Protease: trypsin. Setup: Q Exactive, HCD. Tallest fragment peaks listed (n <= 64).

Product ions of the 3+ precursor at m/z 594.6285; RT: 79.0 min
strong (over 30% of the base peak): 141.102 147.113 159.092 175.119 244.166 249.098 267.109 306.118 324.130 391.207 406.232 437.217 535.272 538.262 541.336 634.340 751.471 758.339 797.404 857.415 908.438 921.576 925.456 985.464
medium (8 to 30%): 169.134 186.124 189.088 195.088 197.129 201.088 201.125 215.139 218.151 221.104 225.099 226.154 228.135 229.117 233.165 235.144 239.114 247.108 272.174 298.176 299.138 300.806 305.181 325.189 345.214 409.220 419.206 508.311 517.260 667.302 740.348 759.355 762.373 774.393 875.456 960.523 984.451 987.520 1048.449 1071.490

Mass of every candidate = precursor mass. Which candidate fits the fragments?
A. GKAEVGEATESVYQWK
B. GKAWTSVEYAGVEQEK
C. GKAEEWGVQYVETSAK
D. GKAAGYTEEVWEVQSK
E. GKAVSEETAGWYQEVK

Option C, GKAEEWGVQYVETSAK. Matched b and y fragment ions: 2 for A, 2 for B, 12 for C, 3 for D and 3 for E.

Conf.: 99%
Explained peaks:
  797.404 y7
  535.272 y5
  758.339 b7
  634.340 y6
  925.456 y8
  159.092 imm. W
  147.113 y1
  857.415 b8
  908.438 y8-NH3
  985.464 b9
  406.232 y4
  201.125 y2-NH3
  218.151 y2
  305.181 y3
  186.124 b2
  517.260 y5-H2O